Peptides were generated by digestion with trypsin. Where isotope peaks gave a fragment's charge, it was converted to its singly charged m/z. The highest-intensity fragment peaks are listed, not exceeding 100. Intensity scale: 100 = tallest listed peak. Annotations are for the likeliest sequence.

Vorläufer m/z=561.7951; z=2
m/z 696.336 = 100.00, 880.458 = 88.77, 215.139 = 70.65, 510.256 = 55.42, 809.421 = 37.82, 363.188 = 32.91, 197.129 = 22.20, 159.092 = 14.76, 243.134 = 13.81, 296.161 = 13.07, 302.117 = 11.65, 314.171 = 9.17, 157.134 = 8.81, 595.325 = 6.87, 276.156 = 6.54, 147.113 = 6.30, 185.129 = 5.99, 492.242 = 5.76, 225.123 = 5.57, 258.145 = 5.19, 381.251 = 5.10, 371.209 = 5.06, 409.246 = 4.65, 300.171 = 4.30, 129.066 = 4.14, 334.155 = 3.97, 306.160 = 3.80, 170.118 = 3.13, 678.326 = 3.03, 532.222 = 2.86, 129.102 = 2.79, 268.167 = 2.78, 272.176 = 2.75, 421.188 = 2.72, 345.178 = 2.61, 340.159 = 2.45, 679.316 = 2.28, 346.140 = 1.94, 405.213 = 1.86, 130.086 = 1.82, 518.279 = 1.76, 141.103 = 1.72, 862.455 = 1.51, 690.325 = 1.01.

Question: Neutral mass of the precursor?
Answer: It is 1121.576 Da, since (m/z − 1.00728) × 2 gives that value.

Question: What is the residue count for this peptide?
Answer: Residue count: 9.

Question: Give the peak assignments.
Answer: 696.336 is y5, 880.458 is y7, 215.139 is a2, 510.256 is y4, 809.421 is y6, 363.188 is y3, 159.092 is imm W, 243.134 is b2, 296.161 is b3-H2O, 314.171 is b3, 157.134 is IA-CO internal, 595.325 is b5-H2O, 276.156 is y2, 147.113 is y1, 185.129 is IA internal, 492.242 is y4-H2O, 225.123 is b2-H2O, 258.145 is y2-H2O, 371.209 is ALW internal, 409.246 is b4-H2O, 300.171 is LW internal, 334.155 is WF internal, 306.160 is WF-CO internal, 678.326 is y5-H2O, 129.102 is y1-H2O, 272.176 is LW-CO internal, 421.188 is WFS internal, 345.178 is y3-H2O, 340.159 is y5-NH3^2, 679.316 is y5-NH3, 405.213 is y6^2, 130.086 is y1-NH3, 518.279 is ALWF internal, 862.455 is y7-H2O

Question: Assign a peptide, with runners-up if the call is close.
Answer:
  EIALWFSEK (99%)

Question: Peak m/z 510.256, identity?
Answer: Identity of m/z 510.256: y4 - the last 4 residues (FSEK), charge 1+.

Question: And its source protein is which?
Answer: Nucleoside diphosphate kinase (LOC113492544, A0A7E5VC21, Trichoplusia ni), residues 153 to 161.